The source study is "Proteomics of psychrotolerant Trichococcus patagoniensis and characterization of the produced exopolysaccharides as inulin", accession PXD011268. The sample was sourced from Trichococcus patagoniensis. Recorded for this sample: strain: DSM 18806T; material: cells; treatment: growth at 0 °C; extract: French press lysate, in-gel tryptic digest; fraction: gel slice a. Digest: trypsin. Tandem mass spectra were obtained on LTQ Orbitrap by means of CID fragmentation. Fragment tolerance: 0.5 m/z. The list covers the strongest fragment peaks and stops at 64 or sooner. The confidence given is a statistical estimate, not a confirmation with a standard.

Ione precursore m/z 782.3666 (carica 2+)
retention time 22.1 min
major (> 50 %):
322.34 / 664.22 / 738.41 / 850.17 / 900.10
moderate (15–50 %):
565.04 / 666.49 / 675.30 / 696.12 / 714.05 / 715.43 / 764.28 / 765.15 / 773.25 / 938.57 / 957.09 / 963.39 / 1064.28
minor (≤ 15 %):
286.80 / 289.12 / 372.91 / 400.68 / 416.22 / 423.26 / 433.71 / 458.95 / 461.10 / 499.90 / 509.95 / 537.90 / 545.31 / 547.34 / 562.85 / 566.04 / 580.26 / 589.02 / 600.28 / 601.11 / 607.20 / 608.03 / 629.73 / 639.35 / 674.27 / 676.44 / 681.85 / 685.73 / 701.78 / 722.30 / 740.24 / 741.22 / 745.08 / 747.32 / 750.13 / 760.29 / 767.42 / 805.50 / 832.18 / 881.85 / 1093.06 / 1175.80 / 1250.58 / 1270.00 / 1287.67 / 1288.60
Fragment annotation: 509.95 is y4; 607.20 is y5; 664.22 is y6; 850.17 is y8; 963.39 is y9; 1064.28 is y10; 1250.58 is y12; 675.30 is y13++; 499.90 is b5; 714.05 is b7; 900.10 is b9; 957.09 is b10; 1288.60 is b13; 589.02 is y5-H2O; 832.18 is y8-H2O; 696.12 is b7-H2O; 773.25 is parent-H2O++
Best match: VDVGETLADGPSM[+15.9949]EK
Conf.: confident
Mods: oxidation on M13; Monoisotopic mass: 1562.7134 Da; Mass error: +3.4 ppm; Share of listed intensity explained: 45%; Protein: DNA-directed RNA polymerase subunit beta (rpoB, A0A2T5IJE2); Position in protein: 732-746; Order not fixed by the main ion series: V1-D2, G4-E5, A8-D9, S12-M13, E14-K15